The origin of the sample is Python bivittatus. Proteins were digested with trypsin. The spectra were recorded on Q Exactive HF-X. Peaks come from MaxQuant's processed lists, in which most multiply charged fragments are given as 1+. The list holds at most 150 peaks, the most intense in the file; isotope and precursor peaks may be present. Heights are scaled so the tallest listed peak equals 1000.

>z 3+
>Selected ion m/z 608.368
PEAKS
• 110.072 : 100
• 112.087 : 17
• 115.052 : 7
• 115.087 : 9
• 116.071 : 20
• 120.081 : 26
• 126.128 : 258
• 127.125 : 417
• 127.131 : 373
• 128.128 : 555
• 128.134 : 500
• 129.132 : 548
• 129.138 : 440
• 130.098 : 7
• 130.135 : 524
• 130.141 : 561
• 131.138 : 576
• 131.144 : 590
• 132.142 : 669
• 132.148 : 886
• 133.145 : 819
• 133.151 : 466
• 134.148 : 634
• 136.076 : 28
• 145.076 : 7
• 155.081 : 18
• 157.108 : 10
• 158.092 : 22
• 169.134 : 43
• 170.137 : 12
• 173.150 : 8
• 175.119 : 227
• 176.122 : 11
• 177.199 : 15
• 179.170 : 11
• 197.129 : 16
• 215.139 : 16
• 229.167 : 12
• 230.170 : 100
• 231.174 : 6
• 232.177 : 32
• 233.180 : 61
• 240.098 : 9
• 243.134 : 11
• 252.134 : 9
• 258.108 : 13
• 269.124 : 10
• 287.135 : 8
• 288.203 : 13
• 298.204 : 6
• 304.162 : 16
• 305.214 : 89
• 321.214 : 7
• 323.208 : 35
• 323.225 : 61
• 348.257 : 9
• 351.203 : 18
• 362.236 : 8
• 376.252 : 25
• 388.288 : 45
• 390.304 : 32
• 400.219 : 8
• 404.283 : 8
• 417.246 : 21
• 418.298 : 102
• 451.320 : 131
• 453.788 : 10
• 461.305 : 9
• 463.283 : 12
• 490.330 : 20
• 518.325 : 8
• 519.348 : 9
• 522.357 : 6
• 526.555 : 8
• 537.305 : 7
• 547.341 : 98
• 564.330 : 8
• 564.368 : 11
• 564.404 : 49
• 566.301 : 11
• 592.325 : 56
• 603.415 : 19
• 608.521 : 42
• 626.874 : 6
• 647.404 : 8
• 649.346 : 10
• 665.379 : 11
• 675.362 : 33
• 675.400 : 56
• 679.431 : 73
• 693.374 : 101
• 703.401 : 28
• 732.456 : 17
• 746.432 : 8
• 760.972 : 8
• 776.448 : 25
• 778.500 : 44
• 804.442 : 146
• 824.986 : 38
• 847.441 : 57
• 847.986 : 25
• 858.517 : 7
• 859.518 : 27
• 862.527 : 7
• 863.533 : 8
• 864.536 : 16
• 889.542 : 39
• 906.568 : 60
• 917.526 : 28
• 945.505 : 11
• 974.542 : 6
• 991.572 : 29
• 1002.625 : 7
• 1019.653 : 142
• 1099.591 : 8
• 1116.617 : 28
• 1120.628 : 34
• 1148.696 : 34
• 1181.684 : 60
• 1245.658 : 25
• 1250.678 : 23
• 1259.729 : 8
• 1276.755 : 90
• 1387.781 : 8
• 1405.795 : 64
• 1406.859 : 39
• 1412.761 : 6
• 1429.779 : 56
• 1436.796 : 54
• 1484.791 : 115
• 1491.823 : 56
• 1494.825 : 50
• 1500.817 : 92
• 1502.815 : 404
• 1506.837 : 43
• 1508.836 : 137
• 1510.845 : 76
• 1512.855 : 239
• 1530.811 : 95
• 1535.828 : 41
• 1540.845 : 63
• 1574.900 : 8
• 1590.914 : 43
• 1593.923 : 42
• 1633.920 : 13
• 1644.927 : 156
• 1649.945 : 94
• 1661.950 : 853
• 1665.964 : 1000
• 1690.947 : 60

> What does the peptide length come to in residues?
The peptide is 10 residues long.

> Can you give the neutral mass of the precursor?
Neutral mass: 1822.082 Da; formula: (m/z − 1.00728) × 3.

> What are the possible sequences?
(tmtpro)-LEQEIGK(tmtpro)LER, firm

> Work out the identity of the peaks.
112.087 (immonium R-17); 126.128 (tag reporter); 127.125 (tag reporter); 127.131 (tag reporter); 128.128 (tag reporter); 128.134 (tag reporter); 129.132 (tag reporter); 129.138 (tag reporter); 130.135 (tag reporter); 130.141 (tag reporter); 131.138 (tag reporter); 131.144 (tag reporter); 132.142 (tag reporter); 132.148 (tag reporter); 133.145 (tag reporter); 133.151 (tag reporter); 134.148 (tag reporter); 157.108 (y1-18); 158.092 (y1-17); 175.119 (y1); 176.122 (y1 iso1); 287.135 (y2-17); 304.162 (y2); 305.214 (cleaved tag); 390.304 (a1); 400.219 (y3-17); 417.246 (y3); 418.298 (b1); 453.788 (y5^2); 519.348 (a2); 547.341 (b2); 647.404 (a3); 675.400 (b3); 703.401 (y9^2); 776.448 (a4); 804.442 (b4); 824.986 (b9^2); 889.542 (y5-17); 906.568 (y5); 917.526 (b5); 974.542 (b6); 1002.625 (y6-17); 1019.653 (y6); 1148.696 (y7); 1259.729 (y8-17); 1276.755 (y8); 1387.781 (y9-18); 1405.795 (y9); 1406.859 (b7)

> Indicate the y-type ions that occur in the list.
y1, y2, y3, y5, y6, y7, y8 and y9.

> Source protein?
A-kinase anchor protein 2 isoform X4 (LOC103057419, A0A9F2PND9), residues 87 to 96.

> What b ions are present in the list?
b1, b2, b3, b4, b5, b6, b7 and b9.

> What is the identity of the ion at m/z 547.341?
You are looking at b2 at m/z 547.341, which corresponds to the first 2 residues (LE), charge 1+.